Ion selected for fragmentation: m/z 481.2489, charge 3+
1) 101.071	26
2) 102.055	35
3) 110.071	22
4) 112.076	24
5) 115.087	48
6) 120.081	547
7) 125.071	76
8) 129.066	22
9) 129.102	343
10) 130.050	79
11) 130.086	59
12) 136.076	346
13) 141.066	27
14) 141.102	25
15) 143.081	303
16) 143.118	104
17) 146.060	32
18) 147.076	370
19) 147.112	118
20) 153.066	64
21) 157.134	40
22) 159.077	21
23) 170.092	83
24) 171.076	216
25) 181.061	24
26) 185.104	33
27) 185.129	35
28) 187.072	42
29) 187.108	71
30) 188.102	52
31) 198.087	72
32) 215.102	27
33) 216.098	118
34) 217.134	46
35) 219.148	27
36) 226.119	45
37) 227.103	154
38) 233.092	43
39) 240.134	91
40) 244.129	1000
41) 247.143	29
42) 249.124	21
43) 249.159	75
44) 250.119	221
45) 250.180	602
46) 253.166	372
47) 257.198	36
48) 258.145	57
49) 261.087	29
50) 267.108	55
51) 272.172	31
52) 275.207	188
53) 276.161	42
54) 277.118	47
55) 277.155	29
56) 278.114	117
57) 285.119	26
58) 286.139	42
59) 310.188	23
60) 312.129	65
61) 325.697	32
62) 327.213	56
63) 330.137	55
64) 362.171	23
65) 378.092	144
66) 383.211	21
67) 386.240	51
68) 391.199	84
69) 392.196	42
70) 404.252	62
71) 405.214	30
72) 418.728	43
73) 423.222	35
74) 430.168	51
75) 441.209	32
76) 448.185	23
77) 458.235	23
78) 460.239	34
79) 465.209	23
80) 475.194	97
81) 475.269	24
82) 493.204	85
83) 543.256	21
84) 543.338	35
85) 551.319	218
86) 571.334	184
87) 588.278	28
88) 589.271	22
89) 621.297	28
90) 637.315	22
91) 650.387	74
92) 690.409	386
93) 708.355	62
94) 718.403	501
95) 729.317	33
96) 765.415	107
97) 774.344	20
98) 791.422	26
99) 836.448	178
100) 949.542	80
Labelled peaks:
102.055,imm(E)
120.081,imm(F)
129.102,y1-H2O
130.086,y1-NH3
136.076,imm(Y)
147.112,y1
188.102,a2
198.087,b2-H2O
216.098,b2
257.198,y2-H2O
275.207,y2
276.161,y4(2+)
286.139,ADV internal
312.129,b3-H2O
325.697,y5(2+)
330.137,b3
362.171,DVF internal
383.211,y6(2+)
386.240,y3-H2O
391.199,NYL internal
404.252,y3
405.214,FEK internal
418.728,y7(2+)
465.209,a4
475.194,b4-H2O
475.269,y8(2+)
493.204,b4
551.319,y4
588.278,b5-H2O
650.387,y5
765.415,y6
774.344,b7-H2O
836.448,y7
949.542,y8
Peptide call: (cam)-GTNYLADVFEKK (0.55)
Precursor neutral mass: 1440.725 Da

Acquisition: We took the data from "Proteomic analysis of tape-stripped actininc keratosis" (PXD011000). Species sampled: Homo sapiens. The enzyme used for digestion was trypsin. Spectra from Q Exactive, fragmentation method HCD.